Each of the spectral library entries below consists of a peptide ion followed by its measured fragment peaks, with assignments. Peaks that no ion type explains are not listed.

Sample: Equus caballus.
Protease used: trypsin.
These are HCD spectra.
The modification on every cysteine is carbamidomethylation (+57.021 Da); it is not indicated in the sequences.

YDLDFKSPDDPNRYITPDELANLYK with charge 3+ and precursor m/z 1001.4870
147.077	28	y2-17^2
147.113	52	y1
185.093	12	SP internal
186.088	16	AN internal
200.140	13	NL-28 internal
201.123	26	DL-28 internal
213.087	27	PD internal
228.134	13	NL internal
229.119	34	DL internal
251.102	37	a2
276.171	36	FK internal
279.098	100	b2
292.165	16	y2-18
299.172	17	LAN internal
310.176	95	y2
342.130	50	PDE internal
344.145	41	DLD internal
391.197	16	DFK internal
392.182	16	b3
415.147	15	SPDD internal
423.260	25	y3
443.179	17	TPDE internal
455.214	21	PDEL internal
507.208	70	b4
537.302	25	y4
608.345	23	y5
626.284	14	a5
640.293	20	PDELAN internal
644.349	20	PNRYI internal
654.279	20	b5
745.402	21	PNRYIT internal
869.401	38	b7
903.978	49	y15^2
961.952	14	b16-18^2
1062.541	21	y9
1067.528	20	y18^2
1111.037	16	y19^2
1141.530	27	b19^2
1163.588	13	y10
1196.518	14	b10
Est. probability: 99%

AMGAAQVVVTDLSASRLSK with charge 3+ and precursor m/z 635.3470
147.113	15	y1
171.149	21	VV-28 internal
175.090	100	a2
183.113	18	VT-18 internal
189.069	9	MG internal
199.144	23	VV internal
200.103	73	AQ internal
200.139	18	QV-28 internal
201.124	23	VT internal
203.085	42	b2
228.134	60	QV internal
260.106	54	b3
271.140	15	AAQ internal
299.171	33	AQV internal
303.148	11	a4
327.202	11	QVV internal
328.159	20	GAAQ internal
331.143	10	b4
398.241	10	AQVV internal
539.300	18	y10^2
588.833	8	y11^2
590.359	15	y5
638.367	9	y12^2
661.399	19	y6
687.902	9	y13^2
743.415	16	y14-17^2
748.431	57	y7
861.518	56	y8
976.544	36	y9
1059.578	8	y10-18
1077.590	94	y10
1176.658	88	y11
1275.727	72	y12
1374.791	25	y13
Est. probability: 99%